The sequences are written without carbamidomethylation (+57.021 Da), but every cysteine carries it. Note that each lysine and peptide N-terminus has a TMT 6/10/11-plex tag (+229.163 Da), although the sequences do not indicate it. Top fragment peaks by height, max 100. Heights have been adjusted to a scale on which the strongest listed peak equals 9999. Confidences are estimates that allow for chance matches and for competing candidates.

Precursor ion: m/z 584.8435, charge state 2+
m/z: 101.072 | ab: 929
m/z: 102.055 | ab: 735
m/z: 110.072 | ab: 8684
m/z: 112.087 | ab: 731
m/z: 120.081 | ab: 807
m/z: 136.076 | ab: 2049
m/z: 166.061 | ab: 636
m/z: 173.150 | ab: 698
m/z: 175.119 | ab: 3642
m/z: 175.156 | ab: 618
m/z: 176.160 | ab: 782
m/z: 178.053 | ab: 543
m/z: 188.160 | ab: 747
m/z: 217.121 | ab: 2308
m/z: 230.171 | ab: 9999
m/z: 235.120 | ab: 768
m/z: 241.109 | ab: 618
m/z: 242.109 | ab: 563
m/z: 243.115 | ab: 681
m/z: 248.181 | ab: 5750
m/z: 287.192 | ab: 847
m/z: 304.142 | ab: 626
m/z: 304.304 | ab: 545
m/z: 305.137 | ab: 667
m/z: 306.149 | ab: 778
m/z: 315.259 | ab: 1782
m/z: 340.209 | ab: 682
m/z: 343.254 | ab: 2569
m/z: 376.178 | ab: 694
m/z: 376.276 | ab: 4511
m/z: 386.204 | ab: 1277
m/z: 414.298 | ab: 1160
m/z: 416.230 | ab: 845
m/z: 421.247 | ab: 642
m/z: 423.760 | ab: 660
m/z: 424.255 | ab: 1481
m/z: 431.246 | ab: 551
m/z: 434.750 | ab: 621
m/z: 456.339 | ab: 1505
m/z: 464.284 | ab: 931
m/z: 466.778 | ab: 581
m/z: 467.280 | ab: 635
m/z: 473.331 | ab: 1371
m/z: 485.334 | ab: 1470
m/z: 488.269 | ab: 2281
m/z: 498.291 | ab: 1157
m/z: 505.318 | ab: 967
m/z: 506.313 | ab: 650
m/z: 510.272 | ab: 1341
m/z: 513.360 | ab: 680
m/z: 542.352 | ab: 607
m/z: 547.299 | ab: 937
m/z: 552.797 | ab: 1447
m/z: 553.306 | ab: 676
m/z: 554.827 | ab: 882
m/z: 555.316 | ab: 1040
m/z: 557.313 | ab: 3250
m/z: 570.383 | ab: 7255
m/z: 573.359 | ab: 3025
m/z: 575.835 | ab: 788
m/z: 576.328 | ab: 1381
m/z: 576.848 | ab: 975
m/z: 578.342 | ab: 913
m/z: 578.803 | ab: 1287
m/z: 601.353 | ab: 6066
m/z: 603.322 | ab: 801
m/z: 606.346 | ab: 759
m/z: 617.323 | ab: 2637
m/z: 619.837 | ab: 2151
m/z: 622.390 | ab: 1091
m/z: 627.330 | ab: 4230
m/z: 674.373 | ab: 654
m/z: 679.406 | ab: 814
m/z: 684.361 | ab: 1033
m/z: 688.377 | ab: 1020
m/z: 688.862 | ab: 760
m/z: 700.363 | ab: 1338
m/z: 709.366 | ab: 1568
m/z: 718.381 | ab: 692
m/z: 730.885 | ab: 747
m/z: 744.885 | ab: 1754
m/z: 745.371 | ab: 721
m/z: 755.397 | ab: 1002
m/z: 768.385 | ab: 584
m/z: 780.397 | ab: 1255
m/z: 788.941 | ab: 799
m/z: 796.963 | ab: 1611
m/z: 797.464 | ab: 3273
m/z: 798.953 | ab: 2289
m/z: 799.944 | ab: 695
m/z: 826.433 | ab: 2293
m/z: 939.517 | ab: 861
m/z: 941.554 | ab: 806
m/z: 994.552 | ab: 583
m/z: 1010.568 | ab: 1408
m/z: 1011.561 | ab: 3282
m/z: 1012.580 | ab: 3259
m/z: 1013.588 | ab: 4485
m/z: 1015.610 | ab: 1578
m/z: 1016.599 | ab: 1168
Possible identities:
1. LAAHGPAFR, probability 0.85
PTMs: only the fixed ones | Precursor mass error: +0.8 ppm | Cleavages seen: 7 of 8 | Source protein: bis(5'-adenosyl)-triphosphatase (Enpp4, A0ABK0LW61) | Protein positions: 500-508 | Measured neutral mass: 1167.672 Da | Termini: one end was not made by the enzyme | Order taken from the database: P6-A7
Fragment matches: 175.119 [y1], 547.299 [y5], 684.361 [y6], 755.397 [y7], 826.433 [y8], 343.254 [b1], 414.298 [b2], 485.334 [b3], 622.390 [b4], 679.406 [b5], 340.209 [b5++], 424.255 [b7++], 315.259 [a1], 575.835 [precursor-H2O++], 576.328 [precursor-NH3++], 110.072 [imm(H)], 112.087 [imm(R-NH3)], 120.081 [imm(F)], 230.171 [whole tag]

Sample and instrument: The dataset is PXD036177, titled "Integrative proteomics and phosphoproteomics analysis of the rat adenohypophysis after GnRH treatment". organism=Rattus norvegicus. The sample: material: adenohypophysis; multiplexed conditions: negative control and GnRH (gonadorelin) treated. Peptides were produced with trypsin as the protease. Instrument: Q Exactive HF; fragmentation: HCD.